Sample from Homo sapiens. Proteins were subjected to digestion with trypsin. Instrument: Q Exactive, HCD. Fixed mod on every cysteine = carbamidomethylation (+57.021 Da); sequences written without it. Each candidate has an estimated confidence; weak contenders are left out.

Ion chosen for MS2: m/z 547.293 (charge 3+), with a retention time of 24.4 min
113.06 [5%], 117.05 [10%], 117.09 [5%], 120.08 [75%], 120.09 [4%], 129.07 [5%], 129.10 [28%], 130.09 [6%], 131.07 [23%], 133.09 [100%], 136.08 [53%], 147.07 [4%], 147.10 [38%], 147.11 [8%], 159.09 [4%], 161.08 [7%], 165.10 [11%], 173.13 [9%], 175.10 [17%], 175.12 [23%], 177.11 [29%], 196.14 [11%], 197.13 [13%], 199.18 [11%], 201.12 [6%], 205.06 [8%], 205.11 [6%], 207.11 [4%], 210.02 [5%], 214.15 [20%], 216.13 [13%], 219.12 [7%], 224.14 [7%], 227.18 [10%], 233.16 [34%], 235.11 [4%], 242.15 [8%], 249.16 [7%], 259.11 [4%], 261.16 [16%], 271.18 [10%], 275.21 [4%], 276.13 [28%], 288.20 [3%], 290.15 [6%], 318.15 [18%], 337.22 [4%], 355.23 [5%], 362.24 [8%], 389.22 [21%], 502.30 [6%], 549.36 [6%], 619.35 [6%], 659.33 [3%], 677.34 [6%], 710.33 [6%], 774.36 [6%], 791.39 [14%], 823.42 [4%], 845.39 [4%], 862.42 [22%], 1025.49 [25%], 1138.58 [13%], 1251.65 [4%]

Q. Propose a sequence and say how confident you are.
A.
1) IFQILYANEGESKK	high

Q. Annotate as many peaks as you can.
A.
imm F 120.08
imm Y 136.08
a2 233.16
y1-H2O 129.10
y9 1025.49
y8 862.42
b3 389.22
b2 261.16
y7 791.39
y10 1138.58
y3 362.24
y1 147.11
b4 502.30
y6 677.34
y7-NH3 774.36
y1-NH3 130.09
int QIL 355.23
y8-NH3 845.39
y11 1251.65
y2 275.21
y6-H2O 659.33

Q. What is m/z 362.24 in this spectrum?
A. The annotation at m/z 362.24 is y3, which stands for the last 3 residues (SKK), charge 1+.

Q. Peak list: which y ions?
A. y1, y2, y3, y6, y7, y8, y9, y10 and y11.